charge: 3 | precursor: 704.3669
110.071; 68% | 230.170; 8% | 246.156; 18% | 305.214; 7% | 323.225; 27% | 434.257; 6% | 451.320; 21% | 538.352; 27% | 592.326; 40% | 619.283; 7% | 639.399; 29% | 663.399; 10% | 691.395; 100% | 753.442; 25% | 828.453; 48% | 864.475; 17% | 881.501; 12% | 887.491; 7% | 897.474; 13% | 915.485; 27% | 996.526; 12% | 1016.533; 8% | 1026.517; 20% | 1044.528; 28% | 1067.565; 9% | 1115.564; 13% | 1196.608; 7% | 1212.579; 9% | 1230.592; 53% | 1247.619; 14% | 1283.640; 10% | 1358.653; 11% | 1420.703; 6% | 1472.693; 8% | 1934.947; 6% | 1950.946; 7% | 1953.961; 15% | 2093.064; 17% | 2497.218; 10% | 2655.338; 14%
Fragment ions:
691.395: b4
110.071: immonium H
1230.592: b9
828.453: b5
592.326: b3
639.399: y3
1044.528: b7
538.352: y2
915.485: b6
753.442: y4
451.320: y1
1026.517: b7-H2O
864.475: y5-NH3
897.474: b6-H2O
1115.564: b8
881.501: y5
996.526: y6
1358.653: b10
1283.640: y9
663.399: a4
1067.565: y7
1212.579: b9-H2O
1472.693: b11
1016.533: a7
887.491: a6
305.214: cleaved tag
1196.608: y8
1420.703: y10
434.257: b1
First choice: [TMTpro]-ESAVHSEADQNTSK[TMTpro]
P(correct): 0.99
PTMs: a TMTpro tag on the N-terminus and a TMTpro tag on K14 | Formula: C75[13C]14H145N21[15N]4O33 | Theoretical neutral mass: 2110.0788 Da | Share of listed intensity explained: 82% | Order not fixed by the main ion series: S2-A3

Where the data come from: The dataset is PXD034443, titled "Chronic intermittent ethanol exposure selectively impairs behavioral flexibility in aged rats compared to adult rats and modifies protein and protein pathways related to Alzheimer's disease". Species: Rattus norvegicus. The sample: material: hippocampus; time: aged (70 weeks old at start); tmt mix: ethanol gavage and water gavage rats; fraction: 12. Proteins were digested with trypsin. Mass spectrometer used: Q Exactive HF.